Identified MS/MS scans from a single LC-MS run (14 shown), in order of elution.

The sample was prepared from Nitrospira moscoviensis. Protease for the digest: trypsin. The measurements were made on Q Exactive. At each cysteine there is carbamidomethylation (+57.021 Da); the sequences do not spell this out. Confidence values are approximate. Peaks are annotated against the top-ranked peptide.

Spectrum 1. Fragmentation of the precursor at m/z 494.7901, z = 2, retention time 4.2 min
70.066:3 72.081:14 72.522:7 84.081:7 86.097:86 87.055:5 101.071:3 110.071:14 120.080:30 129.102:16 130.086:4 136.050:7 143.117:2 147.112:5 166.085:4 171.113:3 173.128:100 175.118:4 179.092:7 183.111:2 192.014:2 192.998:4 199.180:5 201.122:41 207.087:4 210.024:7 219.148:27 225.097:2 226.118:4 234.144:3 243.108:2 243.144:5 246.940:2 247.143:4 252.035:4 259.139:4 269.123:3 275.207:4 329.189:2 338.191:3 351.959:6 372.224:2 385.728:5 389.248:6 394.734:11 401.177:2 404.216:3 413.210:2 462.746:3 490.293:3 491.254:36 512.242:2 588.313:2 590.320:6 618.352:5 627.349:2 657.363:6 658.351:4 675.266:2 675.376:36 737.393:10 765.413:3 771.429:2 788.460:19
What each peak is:
147.11: y(1)
275.21: y(2)
389.25: y(3)
618.35: y(5)
675.38: y(6)
338.19: y(6)++
788.46: y(7)
394.73: y(7)++
201.12: b(2)
129.10: y(1)-H2O
130.09: y(1)-NH3
372.22: y(3)-NH3
657.36: y(6)-H2O
658.35: y(6)-NH3
329.19: y(6)-H2O++
771.43: y(7)-NH3
385.73: y(7)-H2O++
183.11: b(2)-H2O
173.13: a(2)
143.12: int IG-CO
171.11: int IG
243.11: int QN
243.14: int NK
401.18: int GTQN
84.08: Imm-K-NH3
86.10: Imm-L/I
87.06: Imm-N
101.07: Imm-Q
Leading candidate: SLIGTQNKK
Assignment confidence: 99%

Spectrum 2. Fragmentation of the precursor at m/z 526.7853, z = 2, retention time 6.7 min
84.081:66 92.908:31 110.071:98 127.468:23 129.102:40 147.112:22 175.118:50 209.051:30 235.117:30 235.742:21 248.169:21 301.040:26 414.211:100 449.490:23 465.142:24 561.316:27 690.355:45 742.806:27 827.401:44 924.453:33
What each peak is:
175.12: y(1)
561.32: y(5)
690.36: y(6)
414.21: y(7)++
235.12: int PH
84.08: Imm-K-NH3
110.07: Imm-H
Leading candidate: KPHEAAMLR
Assignment confidence: 99%

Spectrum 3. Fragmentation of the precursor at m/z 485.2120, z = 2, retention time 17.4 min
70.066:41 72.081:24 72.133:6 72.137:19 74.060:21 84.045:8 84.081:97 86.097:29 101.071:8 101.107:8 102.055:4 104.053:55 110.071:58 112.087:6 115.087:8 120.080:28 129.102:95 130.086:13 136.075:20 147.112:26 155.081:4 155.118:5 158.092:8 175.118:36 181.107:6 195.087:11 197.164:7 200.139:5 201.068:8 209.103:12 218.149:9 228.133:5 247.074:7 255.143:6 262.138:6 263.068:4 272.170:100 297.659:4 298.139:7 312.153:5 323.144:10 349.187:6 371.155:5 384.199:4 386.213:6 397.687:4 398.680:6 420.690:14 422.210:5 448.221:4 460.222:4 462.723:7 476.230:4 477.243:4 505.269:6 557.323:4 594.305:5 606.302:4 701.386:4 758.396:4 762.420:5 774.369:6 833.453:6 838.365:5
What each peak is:
147.11: y(1)
218.15: y(2)
349.19: y(3)
477.24: y(4)
838.37: y(7)
247.07: b(2)
129.10: y(1)-H2O
130.09: y(1)-NH3
200.14: y(2)-H2O
460.22: y(4)-NH3
72.08: Imm-V
84.05: Imm-Q-NH3
84.08: Imm-K-NH3
101.07: Imm-Q
101.11: Imm-K
104.05: Imm-M
Leading candidate: MDM[+15.9949]VQMAK
Assignment confidence: 95%
Also possible: M[+15.9949]DMVQMAK (confidence 5%)
The peaks do not settle the modification site.

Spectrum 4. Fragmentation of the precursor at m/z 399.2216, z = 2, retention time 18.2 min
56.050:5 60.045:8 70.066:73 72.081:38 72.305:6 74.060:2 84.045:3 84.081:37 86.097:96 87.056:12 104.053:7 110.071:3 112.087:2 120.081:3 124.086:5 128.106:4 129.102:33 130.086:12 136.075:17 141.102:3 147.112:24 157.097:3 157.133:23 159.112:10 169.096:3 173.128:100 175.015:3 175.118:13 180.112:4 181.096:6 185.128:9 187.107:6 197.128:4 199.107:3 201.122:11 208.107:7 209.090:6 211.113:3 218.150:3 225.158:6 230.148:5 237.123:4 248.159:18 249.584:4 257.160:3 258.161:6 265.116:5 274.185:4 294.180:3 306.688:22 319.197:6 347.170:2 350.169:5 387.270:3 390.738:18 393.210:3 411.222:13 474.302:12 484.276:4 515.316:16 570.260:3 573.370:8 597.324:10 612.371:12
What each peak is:
147.11: y(1)
248.16: y(2)
411.22: y(3)
597.32: y(5)
201.12: b(2)
129.10: y(1)-H2O
130.09: y(1)-NH3
230.15: y(2)-H2O
393.21: y(3)-H2O
60.05: a(1)
173.13: a(2)
159.11: int SV-CO
169.10: int SV-H2O
187.11: int SV
237.12: int YT-CO
265.12: int YT
350.17: int SVY
72.08: Imm-V
74.06: Imm-T
84.08: Imm-K-NH3
86.10: Imm-L/I
136.08: Imm-Y
Leading candidate: SLSVYTK
Assignment confidence: 95%

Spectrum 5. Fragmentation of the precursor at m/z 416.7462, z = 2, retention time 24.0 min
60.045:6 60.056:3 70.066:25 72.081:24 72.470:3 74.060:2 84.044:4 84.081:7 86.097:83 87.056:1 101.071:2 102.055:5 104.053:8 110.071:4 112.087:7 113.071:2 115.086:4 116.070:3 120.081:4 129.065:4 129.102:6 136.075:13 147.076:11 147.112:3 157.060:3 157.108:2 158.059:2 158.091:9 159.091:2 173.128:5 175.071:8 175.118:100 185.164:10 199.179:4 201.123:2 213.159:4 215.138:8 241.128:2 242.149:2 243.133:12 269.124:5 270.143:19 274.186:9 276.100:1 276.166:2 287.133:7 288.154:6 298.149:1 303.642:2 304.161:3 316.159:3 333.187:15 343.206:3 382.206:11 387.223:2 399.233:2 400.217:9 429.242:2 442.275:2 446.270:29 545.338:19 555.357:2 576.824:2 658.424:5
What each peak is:
175.12: y(1)
276.17: y(2)
333.19: y(3)
446.27: y(4)
545.34: y(5)
658.42: y(6)
175.07: b(2)
288.15: b(3)
387.22: b(4)
157.11: y(1)-H2O
158.09: y(1)-NH3
316.16: y(3)-NH3
429.24: y(4)-NH3
157.06: b(2)-H2O
270.14: b(3)-H2O
60.05: a(1)
147.08: a(2)
173.13: int SL-CO
185.16: int LV-CO
201.12: int SL
213.16: int LV
72.08: Imm-V
74.06: Imm-T
86.10: Imm-L/I
112.09: Imm-R-NH3
Leading candidate: SSLVLGTR
Assignment confidence: 99%

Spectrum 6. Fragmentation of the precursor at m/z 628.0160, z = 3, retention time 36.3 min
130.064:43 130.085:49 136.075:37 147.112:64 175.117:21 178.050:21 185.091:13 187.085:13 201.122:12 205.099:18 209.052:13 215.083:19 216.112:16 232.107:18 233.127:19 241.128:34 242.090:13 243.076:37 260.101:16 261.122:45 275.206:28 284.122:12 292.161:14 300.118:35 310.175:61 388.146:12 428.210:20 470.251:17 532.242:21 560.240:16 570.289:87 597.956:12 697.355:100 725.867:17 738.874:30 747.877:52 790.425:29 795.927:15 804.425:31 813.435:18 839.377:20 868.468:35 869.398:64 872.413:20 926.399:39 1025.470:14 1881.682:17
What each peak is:
147.11: y(1)
275.21: y(2)
470.25: b(8)++
697.36: b(12)++
747.88: b(13)++
804.43: b(14)++
868.47: b(15)++
130.09: y(1)-NH3
241.13: b(2)-NH3
738.87: b(13)-H2O++
284.12: int PAD
Leading candidate: TRPADRLEPELDTIKK
Assignment confidence: 90%

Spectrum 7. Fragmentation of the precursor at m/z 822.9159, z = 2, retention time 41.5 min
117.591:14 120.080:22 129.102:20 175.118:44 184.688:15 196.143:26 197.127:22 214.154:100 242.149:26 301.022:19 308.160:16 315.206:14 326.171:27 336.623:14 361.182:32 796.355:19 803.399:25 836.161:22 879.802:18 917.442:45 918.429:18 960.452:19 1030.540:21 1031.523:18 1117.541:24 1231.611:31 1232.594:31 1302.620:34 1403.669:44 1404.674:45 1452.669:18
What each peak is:
175.12: y(1)
361.18: y(3)
803.40: y(7)
917.44: y(8)
1030.54: y(9)
1117.54: y(10)
1231.61: y(11)
1302.62: y(12)
1403.67: y(13)
242.15: b(2)
326.17: b(3)-NH3
214.15: a(2)
315.21: a(3)
1404.67: y(13) iso1
Leading candidate: QITANSLNSNQIADR
Assignment confidence: 99%

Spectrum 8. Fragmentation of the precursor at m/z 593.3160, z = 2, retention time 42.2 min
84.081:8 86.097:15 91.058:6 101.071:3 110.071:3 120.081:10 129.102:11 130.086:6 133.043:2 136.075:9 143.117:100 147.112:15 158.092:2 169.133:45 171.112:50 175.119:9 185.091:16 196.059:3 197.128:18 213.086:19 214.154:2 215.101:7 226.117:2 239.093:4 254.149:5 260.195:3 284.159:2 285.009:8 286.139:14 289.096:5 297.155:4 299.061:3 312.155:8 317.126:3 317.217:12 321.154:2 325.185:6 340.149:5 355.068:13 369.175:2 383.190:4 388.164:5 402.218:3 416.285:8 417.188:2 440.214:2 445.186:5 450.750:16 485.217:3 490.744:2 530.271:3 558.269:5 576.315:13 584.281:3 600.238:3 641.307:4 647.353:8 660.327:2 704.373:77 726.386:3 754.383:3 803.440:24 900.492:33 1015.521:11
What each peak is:
147.11: y(1)
260.20: y(2)
317.22: y(3)
416.29: y(4)
576.32: y(5)
647.35: y(6)
704.37: y(7)
803.44: y(8)
900.49: y(9)
450.75: y(9)++
1015.52: y(10)
171.11: b(2)
286.14: b(3)
383.19: b(4)
129.10: y(1)-H2O
130.09: y(1)-NH3
143.12: a(2)
169.13: int PV-CO
185.09: int DP-CO
197.13: int PV
213.09: int DP
215.10: int VD
254.15: int PVG
289.10: int GAC
312.16: int VDP
317.13: int CVG
325.19: int PVGA
369.18: int DPVG
388.16: int VGAC
485.22: int PVGAC
584.28: int PVGACV
84.08: Imm-K-NH3
86.10: Imm-L/I
133.04: Imm-C(cam)
Leading candidate: AVDPVGACVGIK
Assignment confidence: 99%

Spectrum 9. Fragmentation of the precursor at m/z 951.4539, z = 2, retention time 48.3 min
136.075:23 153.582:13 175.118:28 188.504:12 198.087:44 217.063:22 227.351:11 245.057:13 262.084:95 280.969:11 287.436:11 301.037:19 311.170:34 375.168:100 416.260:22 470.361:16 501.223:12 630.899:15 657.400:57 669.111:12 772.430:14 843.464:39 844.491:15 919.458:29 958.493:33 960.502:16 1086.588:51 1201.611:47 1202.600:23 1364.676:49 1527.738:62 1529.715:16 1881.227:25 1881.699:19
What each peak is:
175.12: y(1)
416.26: y(3)
657.40: y(5)
772.43: y(6)
843.46: y(7)
958.49: y(8)
1086.59: y(9)
1201.61: y(10)
1364.68: y(11)
1527.74: y(12)
262.08: b(2)
375.17: b(3)
198.09: b(2)-CH4SO
245.06: b(2)-NH3
311.17: b(3)-CH4SO
919.46: p-CH4SO++
136.08: Imm-Y
Leading candidate: M[+15.9949]NIYYDKDADIQQIR
Assignment confidence: 99%

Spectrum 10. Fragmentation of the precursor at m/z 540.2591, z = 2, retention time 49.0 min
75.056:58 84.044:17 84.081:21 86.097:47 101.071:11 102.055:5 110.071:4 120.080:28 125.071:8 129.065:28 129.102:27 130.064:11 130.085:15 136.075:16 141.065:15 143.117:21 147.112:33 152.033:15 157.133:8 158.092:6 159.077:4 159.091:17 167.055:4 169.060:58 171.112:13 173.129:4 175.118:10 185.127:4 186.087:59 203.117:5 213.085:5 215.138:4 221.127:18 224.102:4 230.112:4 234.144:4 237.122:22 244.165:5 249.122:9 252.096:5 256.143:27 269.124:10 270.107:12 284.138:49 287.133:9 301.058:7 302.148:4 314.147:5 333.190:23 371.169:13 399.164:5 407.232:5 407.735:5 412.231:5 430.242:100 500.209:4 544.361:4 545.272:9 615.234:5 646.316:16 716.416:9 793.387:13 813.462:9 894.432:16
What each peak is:
147.11: y(1)
333.19: y(2)
430.24: y(3)
545.27: y(4)
646.32: y(5)
793.39: y(6)
894.43: y(7)
186.09: b(2)
287.13: b(3)
129.10: y(1)-H2O
130.09: y(1)-NH3
412.23: y(3)-H2O
169.06: b(2)-NH3
269.12: b(3)-H2O
270.11: b(3)-NH3
158.09: a(2)
213.09: int DP
221.13: int TF-CO
230.11: int QT
249.12: int TF
256.14: int PW-CO
284.14: int PW
399.16: int DPW
500.21: int TDPW
84.04: Imm-Q-NH3
84.08: Imm-K-NH3
101.07: Imm-Q
120.08: Imm-F
159.09: Imm-W
Leading candidate: GQTFTDPWK
Assignment confidence: 99%

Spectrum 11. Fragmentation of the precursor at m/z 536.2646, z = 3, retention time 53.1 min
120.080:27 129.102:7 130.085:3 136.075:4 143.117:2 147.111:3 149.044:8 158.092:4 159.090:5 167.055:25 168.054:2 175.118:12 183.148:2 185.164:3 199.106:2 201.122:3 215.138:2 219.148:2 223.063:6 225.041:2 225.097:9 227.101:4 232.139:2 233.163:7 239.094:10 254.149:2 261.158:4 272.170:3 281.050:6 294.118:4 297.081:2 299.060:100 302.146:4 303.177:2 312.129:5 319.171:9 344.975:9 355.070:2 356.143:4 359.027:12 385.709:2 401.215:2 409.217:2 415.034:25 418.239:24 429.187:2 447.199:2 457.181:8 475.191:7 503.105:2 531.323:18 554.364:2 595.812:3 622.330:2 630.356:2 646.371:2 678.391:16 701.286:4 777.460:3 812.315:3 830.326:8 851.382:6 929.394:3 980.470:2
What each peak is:
175.12: y(1)
232.14: y(2)
319.17: y(3)
418.24: y(4)
531.32: y(5)
678.39: y(6)
777.46: y(7)
225.10: b(2)
312.13: b(3)
475.19: b(4)
701.29: b(6)
830.33: b(7)
929.39: b(8)
158.09: y(1)-NH3
302.15: y(3)-NH3
401.22: y(4)-NH3
294.12: b(3)-H2O
457.18: b(4)-H2O
812.32: b(7)-H2O
447.20: a(4)
356.14: int PEE
120.08: Imm-F
136.08: Imm-Y
Leading candidate: SHSYPEEVFIVSGR
Assignment confidence: 99%

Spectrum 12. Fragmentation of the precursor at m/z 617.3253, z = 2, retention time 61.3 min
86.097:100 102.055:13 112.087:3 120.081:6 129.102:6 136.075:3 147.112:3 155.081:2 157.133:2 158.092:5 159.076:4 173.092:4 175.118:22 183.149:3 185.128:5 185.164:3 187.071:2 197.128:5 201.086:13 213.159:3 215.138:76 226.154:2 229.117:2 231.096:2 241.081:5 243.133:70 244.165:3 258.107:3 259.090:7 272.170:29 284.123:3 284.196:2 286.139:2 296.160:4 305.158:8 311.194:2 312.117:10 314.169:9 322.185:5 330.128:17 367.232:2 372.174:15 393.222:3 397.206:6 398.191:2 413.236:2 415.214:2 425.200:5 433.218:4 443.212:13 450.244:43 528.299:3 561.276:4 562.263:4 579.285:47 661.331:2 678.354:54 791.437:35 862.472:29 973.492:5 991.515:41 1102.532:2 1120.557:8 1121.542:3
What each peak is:
175.12: y(1)
322.19: y(2)
393.22: y(3)
450.24: y(4)
579.29: y(5)
678.35: y(6)
791.44: y(7)
862.47: y(8)
991.52: y(9)
1120.56: y(10)
243.13: b(2)
372.17: b(3)
443.21: b(4)
158.09: y(1)-NH3
305.16: y(2)-NH3
433.22: y(4)-NH3
561.28: y(5)-H2O
562.26: y(5)-NH3
661.33: y(6)-NH3
425.20: b(4)-H2O
215.14: a(2)
415.21: a(4)
157.13: int AL-CO
159.08: int EG-CO
173.09: int EA-CO
185.13: int AL
185.16: int LV-CO
187.07: int EG
201.09: int EA
213.16: int LV
229.12: int VE
231.10: int EE-CO
241.08: int EE-H2O
258.11: int EGA
259.09: int EE
284.20: int ALV
286.14: int VEG
296.16: int EAL-H2O
312.12: int EEA-H2O
314.17: int EAL
330.13: int EEA
413.24: int EALV
86.10: Imm-L/I
102.06: Imm-E
112.09: Imm-R-NH3
120.08: Imm-F
Leading candidate: LEEALVEGAFR
Assignment confidence: 99%

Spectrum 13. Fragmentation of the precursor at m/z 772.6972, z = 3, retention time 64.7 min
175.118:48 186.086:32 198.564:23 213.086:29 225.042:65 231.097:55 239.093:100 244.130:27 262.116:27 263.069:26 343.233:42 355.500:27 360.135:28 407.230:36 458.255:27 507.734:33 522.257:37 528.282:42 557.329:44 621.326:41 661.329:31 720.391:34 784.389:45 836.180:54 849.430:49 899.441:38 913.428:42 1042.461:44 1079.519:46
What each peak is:
407.23: y(3)
522.26: y(4)
621.33: y(5)
784.39: y(6)
913.43: y(7)
1042.46: y(8)
528.28: b(5)
343.23: y(3)-CH4SO
557.33: y(5)-CH4SO
720.39: y(6)-CH4SO
849.43: y(7)-CH4SO
1079.52: y(9)-CH4SO
899.44: b(9)-H2O
507.73: b(10)-NH3++
244.13: int AAT
360.14: int TEE
Leading candidate: ADKNVNAGFNAATEEYVDM[+15.9949]IK
Assignment confidence: 90%

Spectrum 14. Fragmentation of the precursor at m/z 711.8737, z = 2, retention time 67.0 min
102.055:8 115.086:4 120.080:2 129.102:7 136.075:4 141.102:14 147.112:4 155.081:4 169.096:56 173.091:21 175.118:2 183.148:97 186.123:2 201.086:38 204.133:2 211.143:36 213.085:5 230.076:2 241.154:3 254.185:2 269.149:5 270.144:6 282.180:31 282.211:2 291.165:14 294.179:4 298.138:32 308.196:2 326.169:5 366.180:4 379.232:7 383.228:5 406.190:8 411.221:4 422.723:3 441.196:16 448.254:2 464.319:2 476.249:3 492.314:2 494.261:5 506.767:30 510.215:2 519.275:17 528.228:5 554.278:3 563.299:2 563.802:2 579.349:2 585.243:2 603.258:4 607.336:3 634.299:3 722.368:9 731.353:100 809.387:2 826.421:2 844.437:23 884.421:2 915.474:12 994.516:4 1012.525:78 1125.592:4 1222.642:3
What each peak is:
147.11: y(1)
204.13: y(2)
291.17: y(3)
406.19: y(4)
519.28: y(5)
634.30: y(6)
731.35: y(7)
366.18: y(7)++
844.44: y(8)
422.72: y(8)++
915.47: y(9)
1012.53: y(10)
506.77: y(10)++
201.09: b(2)
298.14: b(3)
411.22: b(4)
129.10: y(1)-H2O
186.12: y(2)-H2O
826.42: y(8)-H2O
994.52: y(10)-H2O
173.09: a(2)
270.14: a(3)
383.23: a(4)
141.10: int PA-CO
169.10: int PA
183.15: int PL-CO
211.14: int PL
213.09: int PD
282.18: int LPA
308.20: int PLP
326.17: int LPD
379.23: int PLPA
441.20: int PDLD
492.31: int PLPAL
494.26: int PALPD
528.23: int PDLDS
102.06: Imm-E
Leading candidate: AEPLPALPDLDSGK
Assignment confidence: 99%